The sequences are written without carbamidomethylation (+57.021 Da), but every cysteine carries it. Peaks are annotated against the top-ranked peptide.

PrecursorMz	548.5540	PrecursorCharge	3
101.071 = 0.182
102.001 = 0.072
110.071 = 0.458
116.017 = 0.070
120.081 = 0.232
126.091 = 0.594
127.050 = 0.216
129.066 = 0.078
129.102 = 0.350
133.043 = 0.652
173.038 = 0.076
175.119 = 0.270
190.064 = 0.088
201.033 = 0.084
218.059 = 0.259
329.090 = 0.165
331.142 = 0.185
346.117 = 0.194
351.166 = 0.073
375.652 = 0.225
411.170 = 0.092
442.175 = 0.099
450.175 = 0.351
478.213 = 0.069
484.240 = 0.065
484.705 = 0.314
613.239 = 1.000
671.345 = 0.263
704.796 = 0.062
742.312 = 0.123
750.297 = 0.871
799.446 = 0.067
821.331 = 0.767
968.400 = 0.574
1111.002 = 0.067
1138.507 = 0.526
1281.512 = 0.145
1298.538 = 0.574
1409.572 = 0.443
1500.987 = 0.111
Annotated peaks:
  175.12 y1 +R
  450.18 y3 +CD
  613.24 y4 +Y
  750.30 y5 +H
  375.65 y5++
  821.33 y6 +A
  411.17 y6++
  968.40 y7 +F
  484.71 y7++
  1138.51 y8 +K[Acetyl]
  1298.54 y9 +C
  742.31 y11++ +GQ
  218.06 b2 +CG
  346.12 b3 +Q
  1281.51 y9-NH3
  1409.57 y10-NH3
  704.80 y10-H2O++
  329.09 b3-NH3
  133.04 a1
  190.06 a2
  331.14 internal CK[Acetyl]
  478.21 internal CK[Acetyl]F
  101.07 imm. Q
  110.07 imm. H
  120.08 imm. F
  126.09 imm. K(ac)-NH3
Proposed sequence: CGQCK[Acetyl]FAHYCDR
Confidence in the match: near certain, 99%
Other contenders: nothing close
Modified residues: acetylation on K5 | Formula: C67H98N22O21S3 | Calculated mass: 1642.6439 Da | Precursor mass error: -2.3 ppm | Share of listed intensity explained: 85% | Order taken from the database: C10-D11

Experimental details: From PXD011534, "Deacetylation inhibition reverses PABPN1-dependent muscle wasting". The specimen is from Mus musculus. The sample: genotype: PABPN1 knockdown (shRNA); extract: acetyl-lysine peptide enrichment. The proteins had been digested by trypsin. The measurements were made on Q Exactive.